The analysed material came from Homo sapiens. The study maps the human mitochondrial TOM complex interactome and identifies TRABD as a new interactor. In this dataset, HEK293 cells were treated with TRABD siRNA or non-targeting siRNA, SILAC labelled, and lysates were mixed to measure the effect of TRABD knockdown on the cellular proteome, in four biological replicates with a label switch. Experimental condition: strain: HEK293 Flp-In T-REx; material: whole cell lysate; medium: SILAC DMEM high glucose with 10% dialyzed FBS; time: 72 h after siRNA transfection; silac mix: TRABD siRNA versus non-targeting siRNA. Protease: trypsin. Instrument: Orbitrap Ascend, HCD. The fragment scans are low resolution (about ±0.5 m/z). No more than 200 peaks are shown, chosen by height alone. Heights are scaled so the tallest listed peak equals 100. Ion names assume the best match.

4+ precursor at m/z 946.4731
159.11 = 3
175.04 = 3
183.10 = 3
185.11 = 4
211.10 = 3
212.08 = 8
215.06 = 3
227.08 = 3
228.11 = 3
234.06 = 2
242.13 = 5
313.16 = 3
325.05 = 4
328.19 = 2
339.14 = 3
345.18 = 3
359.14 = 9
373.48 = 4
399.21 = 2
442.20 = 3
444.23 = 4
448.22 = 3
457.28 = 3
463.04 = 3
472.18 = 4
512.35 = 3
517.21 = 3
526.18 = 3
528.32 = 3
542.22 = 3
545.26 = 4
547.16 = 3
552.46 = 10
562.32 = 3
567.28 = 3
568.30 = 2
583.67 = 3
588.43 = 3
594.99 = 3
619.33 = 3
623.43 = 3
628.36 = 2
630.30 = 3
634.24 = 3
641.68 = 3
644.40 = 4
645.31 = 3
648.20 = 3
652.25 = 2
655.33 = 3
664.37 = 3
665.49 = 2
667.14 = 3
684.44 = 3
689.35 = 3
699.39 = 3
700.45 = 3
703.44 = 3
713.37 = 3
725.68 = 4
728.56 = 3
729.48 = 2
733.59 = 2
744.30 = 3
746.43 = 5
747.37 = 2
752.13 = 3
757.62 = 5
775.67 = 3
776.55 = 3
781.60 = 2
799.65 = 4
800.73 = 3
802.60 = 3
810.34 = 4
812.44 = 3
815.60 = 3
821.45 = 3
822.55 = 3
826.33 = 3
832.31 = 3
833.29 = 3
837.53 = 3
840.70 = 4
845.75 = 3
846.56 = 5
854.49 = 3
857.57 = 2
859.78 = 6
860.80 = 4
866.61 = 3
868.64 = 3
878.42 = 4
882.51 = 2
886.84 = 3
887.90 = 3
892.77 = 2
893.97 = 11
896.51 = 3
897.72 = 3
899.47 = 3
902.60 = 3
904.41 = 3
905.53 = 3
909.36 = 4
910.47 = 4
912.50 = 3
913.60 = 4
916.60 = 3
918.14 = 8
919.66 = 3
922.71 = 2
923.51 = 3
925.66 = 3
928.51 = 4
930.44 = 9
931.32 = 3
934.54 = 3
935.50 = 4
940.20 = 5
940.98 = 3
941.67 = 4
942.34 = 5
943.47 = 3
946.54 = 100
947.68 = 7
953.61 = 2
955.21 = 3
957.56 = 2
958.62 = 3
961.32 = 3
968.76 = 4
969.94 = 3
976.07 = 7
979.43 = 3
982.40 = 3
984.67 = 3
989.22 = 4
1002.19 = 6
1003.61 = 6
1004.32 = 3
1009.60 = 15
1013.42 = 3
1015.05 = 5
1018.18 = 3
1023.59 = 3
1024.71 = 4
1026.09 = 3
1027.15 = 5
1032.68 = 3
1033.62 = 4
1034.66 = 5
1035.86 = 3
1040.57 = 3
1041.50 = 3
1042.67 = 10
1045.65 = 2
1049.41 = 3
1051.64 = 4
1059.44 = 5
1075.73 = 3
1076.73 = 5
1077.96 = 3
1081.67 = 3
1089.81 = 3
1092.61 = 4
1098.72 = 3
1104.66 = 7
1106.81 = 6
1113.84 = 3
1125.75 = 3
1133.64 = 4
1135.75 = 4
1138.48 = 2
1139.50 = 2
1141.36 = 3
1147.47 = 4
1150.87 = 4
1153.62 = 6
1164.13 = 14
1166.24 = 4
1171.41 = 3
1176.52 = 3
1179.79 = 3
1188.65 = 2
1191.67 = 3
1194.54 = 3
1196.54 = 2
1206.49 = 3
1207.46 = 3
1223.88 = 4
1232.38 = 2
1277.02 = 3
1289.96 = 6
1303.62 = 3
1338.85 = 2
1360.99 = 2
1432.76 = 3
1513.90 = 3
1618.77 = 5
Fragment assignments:
* 552.46 = y4+
* 746.43 = y5+
* 859.78 = y6+
* 930.44 = y7+
* 1059.44 = y8+
* 1188.65 = y9+
* 1303.62 = y10+
* 1432.76 = y11+
* 1618.77 = y13+
* 958.62 = y16++
* 1002.19 = y17++
* 1051.64 = y18++
* 1164.13 = y20++
* 1289.96 = y22++
* 976.07 = y25+++
* 1513.90 = y26++
* 1009.60 = y26+++
* 1104.66 = y28+++
* 757.62 = b6+
* 1106.81 = b9+
* 1176.52 = b21++
* 159.11 = immonium W
* 747.37 = y5+ iso1
* 860.80 = y6+ iso1
* 931.32 = y7+ iso1
Proposed peptide: IPNFWVTTFVNHPQVSALLGEEDEEALH[+57.0215]YLTR
Estimated confidence: 90%
Next best: none
Modified residues: carbamidomethylation on H28
Elemental formula: C173H256N44O52
Precursor mass error: -2.8 ppm
Backbone bonds with an ion: 18 of 31
From protein: Protein SET (SET, Q01105)
Organism: Homo sapiens